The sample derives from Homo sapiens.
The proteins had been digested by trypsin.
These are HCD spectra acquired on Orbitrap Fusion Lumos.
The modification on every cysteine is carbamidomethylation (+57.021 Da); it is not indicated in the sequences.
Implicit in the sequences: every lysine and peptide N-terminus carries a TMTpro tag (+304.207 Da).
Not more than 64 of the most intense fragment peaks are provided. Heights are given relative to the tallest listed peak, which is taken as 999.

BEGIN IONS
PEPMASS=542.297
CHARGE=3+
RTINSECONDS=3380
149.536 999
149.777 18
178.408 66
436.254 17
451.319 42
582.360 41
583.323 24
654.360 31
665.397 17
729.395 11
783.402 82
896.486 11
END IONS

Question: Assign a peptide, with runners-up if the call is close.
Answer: MFAEIM(+15.99)MK (98%)

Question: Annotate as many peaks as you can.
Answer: b4 (783.40); y1 (451.32); y2 (582.36); b3 (654.36); b2 (583.32); b1 (436.25); y3-CH4SO (665.40); y3 (729.40); b5 (896.49)

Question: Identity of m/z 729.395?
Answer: m/z 729.395 is y3: the last 3 residues (MMK), charge 1+.

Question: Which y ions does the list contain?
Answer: y1, y2 and y3.

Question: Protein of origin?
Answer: U4/U6 small nuclear ribonucleoprotein Prp31 (PRPF31, Q8WWY3), residues 59 to 66.